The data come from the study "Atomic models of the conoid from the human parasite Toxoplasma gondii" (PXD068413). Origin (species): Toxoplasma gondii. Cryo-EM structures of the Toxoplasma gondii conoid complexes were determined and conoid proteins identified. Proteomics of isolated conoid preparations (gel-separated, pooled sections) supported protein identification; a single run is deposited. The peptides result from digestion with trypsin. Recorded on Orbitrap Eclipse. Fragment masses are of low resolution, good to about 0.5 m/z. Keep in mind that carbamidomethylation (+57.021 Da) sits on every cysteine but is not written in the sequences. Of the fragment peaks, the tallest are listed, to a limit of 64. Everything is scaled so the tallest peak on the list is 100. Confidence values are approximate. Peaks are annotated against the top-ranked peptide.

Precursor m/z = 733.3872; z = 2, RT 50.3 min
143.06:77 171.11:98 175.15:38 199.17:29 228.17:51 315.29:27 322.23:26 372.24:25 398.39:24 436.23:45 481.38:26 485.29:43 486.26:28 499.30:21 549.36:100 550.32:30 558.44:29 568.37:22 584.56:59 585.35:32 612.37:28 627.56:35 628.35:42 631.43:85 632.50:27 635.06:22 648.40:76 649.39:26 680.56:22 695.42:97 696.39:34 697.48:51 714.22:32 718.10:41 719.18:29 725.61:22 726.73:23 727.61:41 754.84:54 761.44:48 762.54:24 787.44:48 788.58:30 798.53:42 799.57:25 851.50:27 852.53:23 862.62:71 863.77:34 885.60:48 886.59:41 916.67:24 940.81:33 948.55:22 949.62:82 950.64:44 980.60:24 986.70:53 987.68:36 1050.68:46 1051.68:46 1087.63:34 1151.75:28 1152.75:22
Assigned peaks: 143.06 = a2 | 171.11 = b2 | 175.15 = y1 | 228.17 = b3 | 315.29 = b4 | 322.23 = y2 | 398.39 = b5-H2O | 436.23 = y3 | 499.30 = b6-H2O | 549.36 = y4 | 550.32 = y4 13C | 648.40 = y5 | 649.39 = y5 13C | 761.44 = y6 | 762.54 = y6 13C | 862.62 = y7 | 863.77 = y7 13C | 949.62 = y8 | 950.64 = y8 13C | 1050.68 = y9 | 1151.75 = y10 | 1152.75 = y10 13C
Rank 1: GLGSTTSTLVLNM[+15.9949]R
How sure: near certain, 99%
Elemental formula: C60H108N18O22S | Monoisotopic mass: 1464.7606 Da | Mass error: -0.5 ppm | Explained intensity: 40% | Backbone bonds with an ion: 12 of 13 | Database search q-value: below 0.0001 | Source protein: Uncharacterized protein (TGME49_289990, S8G8D8) | Protein positions: 264-277 | Species: Toxoplasma gondii | Order not shown by the fragments: G1-L2